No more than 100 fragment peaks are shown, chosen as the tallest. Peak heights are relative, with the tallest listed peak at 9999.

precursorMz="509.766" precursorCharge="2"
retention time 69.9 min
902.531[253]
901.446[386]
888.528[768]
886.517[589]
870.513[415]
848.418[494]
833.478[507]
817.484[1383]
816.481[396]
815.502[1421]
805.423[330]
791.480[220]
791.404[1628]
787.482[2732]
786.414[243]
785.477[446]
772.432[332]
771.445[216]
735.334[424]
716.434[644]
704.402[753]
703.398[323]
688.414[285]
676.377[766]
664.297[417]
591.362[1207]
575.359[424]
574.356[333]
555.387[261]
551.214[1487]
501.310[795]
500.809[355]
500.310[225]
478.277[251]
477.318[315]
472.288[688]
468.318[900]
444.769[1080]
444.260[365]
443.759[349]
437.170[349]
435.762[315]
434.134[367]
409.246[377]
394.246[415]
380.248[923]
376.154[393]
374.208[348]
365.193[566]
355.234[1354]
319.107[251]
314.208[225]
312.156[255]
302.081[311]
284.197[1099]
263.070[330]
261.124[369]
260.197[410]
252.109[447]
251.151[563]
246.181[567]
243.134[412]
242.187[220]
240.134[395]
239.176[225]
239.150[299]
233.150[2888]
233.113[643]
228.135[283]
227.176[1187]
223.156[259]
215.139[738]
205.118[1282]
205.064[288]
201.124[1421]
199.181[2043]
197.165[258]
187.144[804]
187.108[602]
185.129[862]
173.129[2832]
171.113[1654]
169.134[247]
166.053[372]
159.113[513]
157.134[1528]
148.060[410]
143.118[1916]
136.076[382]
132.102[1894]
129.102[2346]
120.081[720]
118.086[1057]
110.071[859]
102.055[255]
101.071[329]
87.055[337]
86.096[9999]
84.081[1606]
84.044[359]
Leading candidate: AVLAINGM(ox)DV
Certainty: confident
Formula: C43H75N11O15S | Monoisotopic mass: 1017.5165 Da | Matched intensity: 29% | From protein: Trafficking protein particle complex subunit 4 (TRAPPC4, Q9Y296) | Position in protein: 62-71 | Species: Homo sapiens | Observed mass: 1017.517 Da | Residues whose order the peaks leave open: A1-V2, G7-M8
What each peak is: {"86.10": "immonium L/I", "87.06": "immonium N", "118.09": "y1", "143.12": "a2", "171.11": "b2", "233.11": "y2", "284.20": "b3", "319.11": "internal NGM(ox)", "355.23": "b4", "434.13": "internal NGM(ox)D", "437.17": "y4", "468.32": "b5", "551.21": "y5", "664.30": "y6", "735.33": "y7", "786.41": "b8", "848.42": "y8", "901.45": "b9"}
Another precursor seems to contribute: SLLESVQKL [z=2] - y1 132.10, b2 201.12, y2 260.20, b3 314.21, y5 574.36, y6 703.40, y7 816.48

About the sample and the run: Organism(s): Homo sapiens. Experimental condition: run type: fraction series; strain: SK-N-MC expressing HLA-A*02:01; material: cells; health: Ewing sarcoma; treatment: interferon gamma; dose: 100 IU/mL; time: 24 h; extract: HLA class I peptides (bb7.2 immunoprecipitation); fraction: 4. Enzyme: none (no digestion step). Instrument used: Orbitrap Fusion. Fragmentation used: HCD.